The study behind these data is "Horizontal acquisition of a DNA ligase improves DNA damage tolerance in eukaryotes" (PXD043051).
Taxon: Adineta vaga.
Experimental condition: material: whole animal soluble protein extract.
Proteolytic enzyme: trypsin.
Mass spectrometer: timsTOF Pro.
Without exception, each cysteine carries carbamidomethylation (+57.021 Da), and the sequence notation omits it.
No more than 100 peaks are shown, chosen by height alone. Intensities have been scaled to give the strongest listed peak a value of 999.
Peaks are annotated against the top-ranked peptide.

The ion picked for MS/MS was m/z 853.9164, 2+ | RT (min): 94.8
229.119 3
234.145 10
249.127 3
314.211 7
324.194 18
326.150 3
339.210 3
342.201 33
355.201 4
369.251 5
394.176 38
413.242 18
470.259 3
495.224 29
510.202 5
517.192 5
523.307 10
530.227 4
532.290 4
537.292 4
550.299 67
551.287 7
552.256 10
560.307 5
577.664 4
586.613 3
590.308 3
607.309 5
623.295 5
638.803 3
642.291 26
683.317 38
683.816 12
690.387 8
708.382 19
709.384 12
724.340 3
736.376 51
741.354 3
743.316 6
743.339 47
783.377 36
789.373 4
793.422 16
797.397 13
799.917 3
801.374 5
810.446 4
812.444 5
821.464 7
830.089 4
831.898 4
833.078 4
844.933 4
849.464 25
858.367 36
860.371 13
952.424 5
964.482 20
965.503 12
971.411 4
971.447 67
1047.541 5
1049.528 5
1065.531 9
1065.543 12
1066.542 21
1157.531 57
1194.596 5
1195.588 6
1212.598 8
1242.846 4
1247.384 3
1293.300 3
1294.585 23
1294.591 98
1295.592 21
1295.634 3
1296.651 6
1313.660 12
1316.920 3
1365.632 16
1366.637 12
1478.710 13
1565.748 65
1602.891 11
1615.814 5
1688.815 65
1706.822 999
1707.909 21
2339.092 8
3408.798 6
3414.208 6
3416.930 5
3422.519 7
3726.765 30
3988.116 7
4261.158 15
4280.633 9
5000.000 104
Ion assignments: y2+ = 234.145; y3+ = 394.176; y4+ = 495.224; y5+ = 642.291; y6+ = 743.339; y7+ = 858.367; y8+ = 971.447; y9+ = 1157.531; y10+ = 1294.591; y11+ = 1365.632; y11++ = 683.317; y12+ = 1478.710; y13+ = 1565.748; y13++ = 783.377; b2+ = 229.119; b3+ = 342.201; b4+ = 413.242; b5+ = 550.299; b6+ = 736.376; b7+ = 849.464; b8+ = 964.482; b9+ = 1065.543; b10+ = 1212.598; b11+ = 1313.660; b3-H2O+ = 324.194; b5-H2O+ = 532.290; b10-H2O+ = 1194.596; b11-H2O+ = 1295.634; a3+ = 314.211; a6+ = 708.382; a7+ = 821.464; precursor+ = 1706.822; int(TFTC) = 510.202; int(HWLD) = 552.256; y11++ isotope = 683.816; a6+ isotope = 709.384; y10+ isotope = 1295.592; y11+ isotope = 1366.637
Peptide call: [Acetyl]-VSIAHWLDTFTCSK
Estimated confidence: firm
Modifications: acetylation on the N-terminus
Molecular formula: C77H115N19O23S
Theoretical neutral mass: 1705.8134 Da
Error: +2.8 ppm
Explained intensity: 77%
Bonds covered: 12 of 13
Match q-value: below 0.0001